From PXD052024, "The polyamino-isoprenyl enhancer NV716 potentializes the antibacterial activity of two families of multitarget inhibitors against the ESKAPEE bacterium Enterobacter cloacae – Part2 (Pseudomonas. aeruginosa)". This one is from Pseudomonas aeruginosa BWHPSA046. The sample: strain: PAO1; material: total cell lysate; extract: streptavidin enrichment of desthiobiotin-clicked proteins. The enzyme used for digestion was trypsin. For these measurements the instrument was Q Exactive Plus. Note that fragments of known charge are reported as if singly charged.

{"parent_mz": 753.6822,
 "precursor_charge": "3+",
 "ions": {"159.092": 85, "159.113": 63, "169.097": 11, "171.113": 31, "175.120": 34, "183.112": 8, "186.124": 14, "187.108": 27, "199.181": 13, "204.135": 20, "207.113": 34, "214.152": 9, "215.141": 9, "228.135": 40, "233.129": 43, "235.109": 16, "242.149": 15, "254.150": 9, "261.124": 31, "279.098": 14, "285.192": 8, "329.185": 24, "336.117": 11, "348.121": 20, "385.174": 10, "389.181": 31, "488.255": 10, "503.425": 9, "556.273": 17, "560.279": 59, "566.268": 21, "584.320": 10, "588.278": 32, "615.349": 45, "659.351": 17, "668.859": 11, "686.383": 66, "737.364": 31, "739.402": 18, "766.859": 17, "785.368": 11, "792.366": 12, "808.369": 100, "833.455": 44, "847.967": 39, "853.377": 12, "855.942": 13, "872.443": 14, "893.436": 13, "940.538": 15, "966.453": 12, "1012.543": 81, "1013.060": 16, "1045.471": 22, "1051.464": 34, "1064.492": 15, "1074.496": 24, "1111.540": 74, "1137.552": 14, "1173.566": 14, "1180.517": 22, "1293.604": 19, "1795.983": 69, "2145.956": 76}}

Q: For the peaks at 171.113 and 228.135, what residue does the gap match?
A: The residue matching the gap of 57.022 is glycine (G), residue mass 57.021.

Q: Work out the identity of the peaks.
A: 175.120 = y1+; 588.278 = y4+; 808.369 = y6+; 1051.464 = y8+; 1180.517 = y9+; 1293.604 = y10+; 2145.956 = y18+; 171.113 = b2+; 228.135 = b3+; 966.453 = b9+; 159.092 = immonium W

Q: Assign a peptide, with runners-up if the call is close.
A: LGGELEEHTLEGWGYSYYR [high, 99%]

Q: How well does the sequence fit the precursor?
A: That is an error of -1.4 ppm, since the calculated m/z is 753.6833.